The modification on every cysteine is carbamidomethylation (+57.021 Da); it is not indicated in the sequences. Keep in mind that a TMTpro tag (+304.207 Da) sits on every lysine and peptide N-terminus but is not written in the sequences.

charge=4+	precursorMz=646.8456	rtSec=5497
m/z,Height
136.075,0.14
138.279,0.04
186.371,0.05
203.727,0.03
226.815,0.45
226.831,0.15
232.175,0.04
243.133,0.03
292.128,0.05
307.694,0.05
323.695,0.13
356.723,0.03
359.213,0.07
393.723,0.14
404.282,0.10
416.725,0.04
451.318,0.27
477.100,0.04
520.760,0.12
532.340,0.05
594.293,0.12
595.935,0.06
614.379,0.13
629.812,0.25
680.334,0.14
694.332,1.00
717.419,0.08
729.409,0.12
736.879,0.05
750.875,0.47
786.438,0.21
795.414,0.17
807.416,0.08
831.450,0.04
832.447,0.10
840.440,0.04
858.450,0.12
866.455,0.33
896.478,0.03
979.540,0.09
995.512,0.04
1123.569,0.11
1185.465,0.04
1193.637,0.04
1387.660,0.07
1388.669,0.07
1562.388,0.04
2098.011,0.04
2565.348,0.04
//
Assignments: 451.32 = y1; 614.38 = y2; 307.69 = y2^2+; 729.41 = y3; 858.45 = y4; 520.76 = b6^2+; 594.29 = b7^2+; 629.81 = b8^2+; 1387.66 = b9; 694.33 = b9^2+; 750.88 = b10^2+; 807.42 = b11^2+; 840.44 = y4-H2O; 243.13 = internal EL; 136.08 = Imm-Y; 1388.67 = b9 isotope
Possible sequences:
#1 RGFEMDFAELLLEDYK - 0.99
Elemental formula: C106[13C]14H184N22[15N]4O34S
Theoretical neutral mass: 2583.3540 Da
Precursor mass error: -0.3 ppm
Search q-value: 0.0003
Order not fixed by the main ion series: R1-D6

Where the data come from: Digested with trypsin. The measurements were made on Orbitrap Fusion Lumos.